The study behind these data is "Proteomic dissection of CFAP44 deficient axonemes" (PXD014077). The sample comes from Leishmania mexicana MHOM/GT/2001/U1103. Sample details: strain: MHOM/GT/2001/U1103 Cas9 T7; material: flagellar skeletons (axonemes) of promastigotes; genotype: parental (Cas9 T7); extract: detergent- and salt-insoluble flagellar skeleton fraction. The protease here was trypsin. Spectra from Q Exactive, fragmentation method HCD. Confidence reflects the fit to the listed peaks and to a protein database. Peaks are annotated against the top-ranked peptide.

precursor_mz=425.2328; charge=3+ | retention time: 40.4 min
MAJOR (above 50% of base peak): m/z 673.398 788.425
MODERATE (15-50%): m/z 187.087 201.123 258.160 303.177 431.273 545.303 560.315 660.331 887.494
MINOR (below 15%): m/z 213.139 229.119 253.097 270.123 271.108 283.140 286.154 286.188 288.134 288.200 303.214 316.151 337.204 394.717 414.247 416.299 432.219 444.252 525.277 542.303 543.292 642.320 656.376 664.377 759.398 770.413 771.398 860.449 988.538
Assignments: 303.214 -> y2, 431.273 -> y3, 560.315 -> y4, 673.398 -> y5, 337.204 -> y5²⁺, 788.425 -> y6, 394.717 -> y6²⁺, 887.494 -> y7, 444.252 -> y7²⁺, 988.538 -> y8, 286.154 -> b2, 286.188 -> y2-NH3, 414.247 -> y3-NH3, 542.303 -> y4-H2O, 543.292 -> y4-NH3, 656.376 -> y5-NH3, 770.413 -> y6-H2O, 771.398 -> y6-NH3, 258.160 -> a2, 201.123 -> TV internal, 229.119 -> DL internal, 270.123 -> WT-H2O internal, 288.134 -> WT internal, 316.151 -> TVD internal
Putative peptide: VWTVDLEQRK - 90%
Modified residues: none | Chemical formula: C57H92N16O17 | Theoretical neutral mass: 1272.6826 Da | Precursor mass error: -4.8 ppm | Intensity explained: 71% | Bond coverage: 7 of 9 | Protein's organism: Leishmania mexicana | Measured neutral mass: 1272.677 Da | Residues whose order the peaks leave open: V1-W2, R9-K10